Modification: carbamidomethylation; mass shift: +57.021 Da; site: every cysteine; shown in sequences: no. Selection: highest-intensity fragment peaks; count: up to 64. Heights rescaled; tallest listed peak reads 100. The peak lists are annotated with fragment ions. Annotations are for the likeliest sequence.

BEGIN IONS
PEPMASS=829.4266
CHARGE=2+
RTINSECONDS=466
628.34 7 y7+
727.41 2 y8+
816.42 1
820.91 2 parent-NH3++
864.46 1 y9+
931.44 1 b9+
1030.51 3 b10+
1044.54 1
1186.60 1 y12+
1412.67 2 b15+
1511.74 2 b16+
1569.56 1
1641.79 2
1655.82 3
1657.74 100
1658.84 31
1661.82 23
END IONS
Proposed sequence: VGSLDNAHHVPGGGNVK, fairly high, 90%
Modifications: none
Calculated monoisotopic mass: 1656.8332 Da
Backbone bonds with an ion: 6 of 16
From protein: Microtubule-associated protein 2 (Map2, P20357)
Organism: Mus musculus
Neutral mass: 1656.839 Da
Order not shown by the fragments: V1-D5, N6-H8, P11-N15

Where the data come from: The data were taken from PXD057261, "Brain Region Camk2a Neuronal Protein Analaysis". Sample origin: Mus musculus. Recorded for this sample: extract: BONCAT-labelled protein enrichment (DBCO beads). Enzyme used for proteolysis: trypsin. These spectra were measured on timsTOF Pro.